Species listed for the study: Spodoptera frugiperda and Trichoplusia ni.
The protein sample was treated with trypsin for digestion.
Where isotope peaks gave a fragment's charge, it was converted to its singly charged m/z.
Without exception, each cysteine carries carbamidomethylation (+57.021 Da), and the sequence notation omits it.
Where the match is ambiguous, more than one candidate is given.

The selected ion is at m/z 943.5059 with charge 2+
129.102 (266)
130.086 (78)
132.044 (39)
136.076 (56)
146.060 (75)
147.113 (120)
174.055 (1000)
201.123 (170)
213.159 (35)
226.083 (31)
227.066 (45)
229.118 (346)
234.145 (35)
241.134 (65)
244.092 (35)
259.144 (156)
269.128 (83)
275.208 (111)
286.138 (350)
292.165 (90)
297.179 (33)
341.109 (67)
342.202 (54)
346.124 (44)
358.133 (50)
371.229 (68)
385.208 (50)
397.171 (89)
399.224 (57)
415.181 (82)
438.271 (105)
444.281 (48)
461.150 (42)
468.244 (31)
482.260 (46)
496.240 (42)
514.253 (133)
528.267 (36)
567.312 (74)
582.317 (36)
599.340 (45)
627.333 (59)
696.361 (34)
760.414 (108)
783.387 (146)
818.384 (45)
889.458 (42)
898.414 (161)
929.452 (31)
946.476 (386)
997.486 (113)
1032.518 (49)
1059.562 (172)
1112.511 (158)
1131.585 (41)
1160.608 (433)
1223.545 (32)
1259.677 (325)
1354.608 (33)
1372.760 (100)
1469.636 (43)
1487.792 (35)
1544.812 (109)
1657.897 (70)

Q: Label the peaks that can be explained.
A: y1-H2O = 129.10, y1-NH3 = 130.09, y1 = 147.11, a2 = 201.12, IV internal = 213.16, b2 = 229.12, y2 = 234.15, LGD internal = 286.14, b3 = 342.20, a4 = 371.23, GDIV internal = 385.21, b4 = 399.22, ELGD internal = 415.18, y4 = 444.28, b5-H2O = 496.24, b5 = 514.25, a6 = 599.34, b6 = 627.33, y6 = 760.41, y7 = 889.46, y8-NH3 = 929.45, y8 = 946.48, y9 = 1059.56, y10 = 1160.61, y11 = 1259.68, y12 = 1372.76, y13 = 1487.79, y14 = 1544.81, y15 = 1657.90

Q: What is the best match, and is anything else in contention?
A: VELGDIVTIGECRPLSK (confidence 0.99)

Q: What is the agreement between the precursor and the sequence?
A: The calculated m/z comes out at 943.5062, for an error of -0.3 ppm.

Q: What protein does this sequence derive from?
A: Small ribosomal subunit protein uS17 (SFRICE_018314, A0A2H1WZT8, Spodoptera frugiperda), residues 157 to 173 (other genes whose proteins hold it: 2).

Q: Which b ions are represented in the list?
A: b2, b3, b4, b5 and b6.

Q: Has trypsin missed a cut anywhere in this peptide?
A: Missed cleavages: none.